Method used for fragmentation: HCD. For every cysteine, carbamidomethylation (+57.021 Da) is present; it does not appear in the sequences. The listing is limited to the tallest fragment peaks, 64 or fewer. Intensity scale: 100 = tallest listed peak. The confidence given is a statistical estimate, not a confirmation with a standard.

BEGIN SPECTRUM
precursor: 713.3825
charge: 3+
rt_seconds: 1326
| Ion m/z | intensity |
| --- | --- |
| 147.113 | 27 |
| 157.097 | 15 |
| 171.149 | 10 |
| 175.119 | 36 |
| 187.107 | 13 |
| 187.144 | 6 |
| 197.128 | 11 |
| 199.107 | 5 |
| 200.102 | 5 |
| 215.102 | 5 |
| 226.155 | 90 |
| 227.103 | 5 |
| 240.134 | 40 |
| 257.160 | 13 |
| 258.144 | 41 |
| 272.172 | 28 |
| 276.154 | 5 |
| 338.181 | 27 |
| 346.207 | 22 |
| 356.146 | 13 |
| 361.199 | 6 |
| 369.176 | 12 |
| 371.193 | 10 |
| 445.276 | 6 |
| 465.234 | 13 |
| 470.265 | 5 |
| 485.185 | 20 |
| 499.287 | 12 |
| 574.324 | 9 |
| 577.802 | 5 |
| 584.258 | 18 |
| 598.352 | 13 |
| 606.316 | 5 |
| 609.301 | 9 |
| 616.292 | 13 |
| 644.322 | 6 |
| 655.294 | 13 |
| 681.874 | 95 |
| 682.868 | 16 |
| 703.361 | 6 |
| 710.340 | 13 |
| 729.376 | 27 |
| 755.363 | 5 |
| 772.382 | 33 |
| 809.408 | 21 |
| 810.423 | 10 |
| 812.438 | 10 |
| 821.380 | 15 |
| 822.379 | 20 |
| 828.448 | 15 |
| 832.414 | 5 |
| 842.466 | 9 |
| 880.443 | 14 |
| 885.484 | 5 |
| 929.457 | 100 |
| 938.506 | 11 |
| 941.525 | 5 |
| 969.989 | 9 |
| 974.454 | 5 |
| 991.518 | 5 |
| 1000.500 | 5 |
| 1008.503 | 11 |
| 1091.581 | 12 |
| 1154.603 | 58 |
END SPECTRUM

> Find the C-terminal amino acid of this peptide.
K = lysine.

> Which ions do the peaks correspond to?
147.113 (y1 +K), 346.207 (y3 +AQ), 445.276 (y4 +V), 574.324 (y5 +E), 703.361 (y6 +E), 832.414 (y7 +E), 929.457 (y8 +P), 465.234 (y8++), 1154.603 (y10 +PK), 577.802 (y10++), 812.438 (y14++), 991.518 (y17++ +TEK), 157.097 (b1 +[Carbamyl]-L), 258.144 (b2 +T), 644.322 (b5 +EKE), 772.382 (b6 +Q), 257.160 (y2-H2O), 240.134 (b2-H2O), 369.176 (b3-H2O), 755.363 (b6-NH3), 356.146 (internal PEE), 371.193 (internal EQI), 485.185 (internal PEEE), 499.287 (internal KEQI), 584.258 (internal PEEEV), 655.294 (internal PEEEVA)

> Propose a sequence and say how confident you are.
1) [Carbamyl]-LTEKEQIVPKPEEEVAQK, probability 99%